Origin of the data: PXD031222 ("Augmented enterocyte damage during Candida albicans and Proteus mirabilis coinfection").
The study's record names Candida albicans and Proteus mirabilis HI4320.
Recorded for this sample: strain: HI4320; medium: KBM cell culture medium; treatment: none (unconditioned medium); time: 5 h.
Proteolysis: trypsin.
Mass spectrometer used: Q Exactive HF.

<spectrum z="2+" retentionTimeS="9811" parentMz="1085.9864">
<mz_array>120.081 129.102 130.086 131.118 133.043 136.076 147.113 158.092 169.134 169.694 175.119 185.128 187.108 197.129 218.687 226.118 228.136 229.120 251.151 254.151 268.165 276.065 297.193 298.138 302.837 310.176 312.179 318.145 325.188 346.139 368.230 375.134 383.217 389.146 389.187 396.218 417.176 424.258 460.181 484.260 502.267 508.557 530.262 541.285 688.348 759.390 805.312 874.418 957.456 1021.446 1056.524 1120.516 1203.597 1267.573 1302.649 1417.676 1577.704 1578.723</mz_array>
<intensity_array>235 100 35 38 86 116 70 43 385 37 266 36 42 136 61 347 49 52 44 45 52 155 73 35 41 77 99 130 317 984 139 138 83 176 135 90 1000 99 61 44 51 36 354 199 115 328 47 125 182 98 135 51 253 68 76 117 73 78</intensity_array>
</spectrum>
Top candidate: [-17.0265]-QYAALC[+57.0215]DVFVM[+15.9949]DAFGTAHR
Assignment confidence: high
Modified residues: cyclisation to pyroglutamate on the N-terminus, carbamidomethylation on C6 and oxidation on M11
Elemental formula: C96H139N25O29S2
Theoretical neutral mass: 2169.9612 Da
Precursor mass error: -1.4 ppm
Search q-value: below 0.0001
Protein's organism: Proteus mirabilis
Measured neutral mass: 2169.958 Da
Stretches of unproven order: Q1-A3, C6-D7
Peak labels:
| m/z | ion |
|---|---|
| 120.081 | imm. F |
| 133.043 | imm. C(cam) |
| 136.076 | imm. Y |
| 158.092 | y1-NH3 |
| 175.119 | y1 |
| 185.128 | internal-AL |
| 276.065 | internal-C[+57.0215]D |
| 312.179 | y2 |
| 318.145 | a3 |
| 346.139 | b3 |
| 375.134 | internal-C[+57.0215]DV |
| 383.217 | y3 |
| 389.146 | internal-LC[+57.0215]D |
| 417.176 | b4 |
| 484.260 | y4 |
| 502.267 | a5 |
| 530.262 | b5 |
| 541.285 | y5 |
| 688.348 | y6 |
| 759.390 | y7 |
| 805.312 | b7 |
| 874.418 | y8 |
| 957.456 | y9-CH4SO |
| 1021.446 | y9 |
| 1056.524 | y10-CH4SO |
| 1120.516 | y10 |
| 1267.573 | y11 |
| 1302.649 | y12-CH4SO |
| 1417.676 | y13-CH4SO |
| 1577.704 | y14-CH4SO |